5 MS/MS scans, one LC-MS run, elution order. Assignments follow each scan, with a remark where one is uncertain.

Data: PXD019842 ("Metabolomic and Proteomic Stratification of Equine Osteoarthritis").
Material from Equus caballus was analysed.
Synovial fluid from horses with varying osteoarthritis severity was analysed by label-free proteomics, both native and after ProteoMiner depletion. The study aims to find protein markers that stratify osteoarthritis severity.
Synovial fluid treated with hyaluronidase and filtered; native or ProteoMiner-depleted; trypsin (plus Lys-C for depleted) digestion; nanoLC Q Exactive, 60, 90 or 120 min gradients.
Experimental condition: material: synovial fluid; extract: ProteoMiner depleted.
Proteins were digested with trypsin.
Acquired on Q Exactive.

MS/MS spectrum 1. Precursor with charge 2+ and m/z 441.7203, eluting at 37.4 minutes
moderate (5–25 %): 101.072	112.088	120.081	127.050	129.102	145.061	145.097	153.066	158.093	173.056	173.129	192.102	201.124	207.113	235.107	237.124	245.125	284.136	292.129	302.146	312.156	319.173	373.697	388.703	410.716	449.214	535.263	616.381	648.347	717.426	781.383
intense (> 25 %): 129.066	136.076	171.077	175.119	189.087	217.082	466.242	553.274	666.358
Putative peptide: TDLSFGSR (0.99)
Precursor mass error: +2.0 ppm | Matched intensity: 71% | Backbone bonds with an ion: 6 of 7 | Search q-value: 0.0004
Labelled peaks: immonium R-NH3 112.088 | immonium F 120.081 | GS-H2O internal 127.050 | GS internal 145.061 | y(1)-NH3 158.093 | LS-CO internal 173.129 | y(1) 175.119 | a(2) 189.087 | LS internal 201.124 | SF-CO internal 207.113 | b(2) 217.082 | SF internal 235.107 | y(2)-NH3 245.125 | SFG internal 292.129 | y(3)-NH3 302.146 | b(3)-H2O 312.156 | y(3) 319.173 | y(4)-NH3 449.214 | y(4) 466.242 | y(5)-H2O 535.263 | y(5) 553.274 | y(6)-H2O 648.347 | y(6) 666.358 | y(7) 781.383

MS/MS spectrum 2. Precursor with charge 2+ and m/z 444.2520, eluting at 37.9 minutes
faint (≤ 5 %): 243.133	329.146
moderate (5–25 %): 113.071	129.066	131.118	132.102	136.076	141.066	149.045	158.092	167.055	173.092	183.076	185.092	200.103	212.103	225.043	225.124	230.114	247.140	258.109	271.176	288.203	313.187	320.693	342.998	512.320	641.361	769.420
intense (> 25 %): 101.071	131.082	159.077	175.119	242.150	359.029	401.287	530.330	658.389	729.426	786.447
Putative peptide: TGAQELLR (0.99)
Precursor mass error: +2.5 ppm | Matched intensity: 71% | Backbone bonds with an ion: 7 of 7 | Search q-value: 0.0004
Labelled peaks: immonium Q 101.071 | GA internal 129.066 | a(2) 131.082 | b(2)-H2O 141.066 | y(1)-NH3 158.092 | b(2) 159.077 | y(1) 175.119 | AQ internal 200.103 | b(3)-H2O 212.103 | EL-H2O internal 225.124 | b(3) 230.114 | EL internal 243.133 | QE internal 258.109 | y(2)-NH3 271.176 | y(2) 288.203 | y(5)-H2O++ 320.693 | AQE internal 329.146 | y(3) 401.287 | y(4)-H2O 512.320 | y(4) 530.330 | y(5)-NH3 641.361 | y(5) 658.389 | y(6) 729.426 | y(7)-NH3 769.420 | y(7) 786.447

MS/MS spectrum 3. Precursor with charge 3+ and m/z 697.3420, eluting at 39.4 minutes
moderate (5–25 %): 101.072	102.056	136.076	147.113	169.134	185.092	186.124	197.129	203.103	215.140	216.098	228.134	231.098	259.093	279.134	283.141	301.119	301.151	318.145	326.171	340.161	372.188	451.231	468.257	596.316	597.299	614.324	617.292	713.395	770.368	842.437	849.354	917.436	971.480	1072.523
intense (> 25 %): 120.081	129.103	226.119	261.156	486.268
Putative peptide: DGKPVESGFTTEEVQPQNK (0.99)
Precursor mass error: +3.7 ppm | Matched intensity: 87% | Backbone bonds with an ion: 11 of 18 | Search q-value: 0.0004
Labelled peaks: immonium Q 101.072 | immonium E 102.056 | immonium F 120.081 | y(1)-H2O 129.103 | y(1) 147.113 | PV-CO internal 169.134 | TT-H2O internal 185.092 | GK internal 186.124 | PV internal 197.129 | TT internal 203.103 | QP internal 226.119 | VQ internal 228.134 | TE internal 231.098 | EE internal 259.093 | y(2) 261.156 | b(3)-H2O 283.141 | b(3) 301.151 | PVE internal 326.171 | PQN internal 340.161 | y(3)-NH3 372.188 | y(4)-H2O 468.257 | y(4) 486.268 | y(5)-NH3 597.299 | y(5) 614.324 | PVESGF internal 617.292 | y(6) 713.395 | b(8) 770.368 | y(7) 842.437 | b(9) 917.436 | y(8) 971.480 | y(9) 1072.523

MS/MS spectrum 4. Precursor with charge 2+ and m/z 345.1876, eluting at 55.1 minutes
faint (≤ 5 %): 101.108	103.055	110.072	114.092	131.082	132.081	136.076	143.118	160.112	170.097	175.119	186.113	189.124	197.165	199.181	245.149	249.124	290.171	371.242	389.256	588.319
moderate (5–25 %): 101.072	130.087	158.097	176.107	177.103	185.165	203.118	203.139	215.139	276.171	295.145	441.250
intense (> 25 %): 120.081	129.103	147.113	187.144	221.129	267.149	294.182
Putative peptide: no reliable match

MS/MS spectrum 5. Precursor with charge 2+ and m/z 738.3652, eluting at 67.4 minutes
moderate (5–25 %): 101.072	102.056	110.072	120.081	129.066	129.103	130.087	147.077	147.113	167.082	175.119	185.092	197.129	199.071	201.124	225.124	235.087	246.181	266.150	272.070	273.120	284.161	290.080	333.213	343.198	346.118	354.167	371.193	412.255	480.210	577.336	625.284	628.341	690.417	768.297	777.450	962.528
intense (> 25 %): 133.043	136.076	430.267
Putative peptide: (-17.03)-QLEC(+57.02)GQSLFPSVK (0.99)
Precursor mass error: +2.2 ppm | Matched intensity: 77% | Backbone bonds with an ion: 10 of 12 | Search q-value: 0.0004
Labelled peaks: immonium Q 101.072 | immonium E 102.056 | immonium F 120.081 | y(1)-H2O 129.103 | y(1)-NH3 130.087 | immonium C(cam) 133.043 | y(1) 147.113 | PS-H2O internal 167.082 | PS internal 185.092 | a(2) 197.129 | SL internal 201.124 | b(2) 225.124 | y(2) 246.181 | PSV-H2O internal 266.150 | EC(+57.02)-H2O internal 272.070 | GQS internal 273.120 | PSV internal 284.161 | EC(+57.02) internal 290.080 | y(3) 333.213 | C(+57.02)GQ internal 346.118 | b(3) 354.167 | y(4)-H2O 412.255 | y(4) 430.267 | y(5) 577.336 | y(6) 690.417 | b(7)-H2O 768.297 | y(7) 777.450 | y(9) 962.528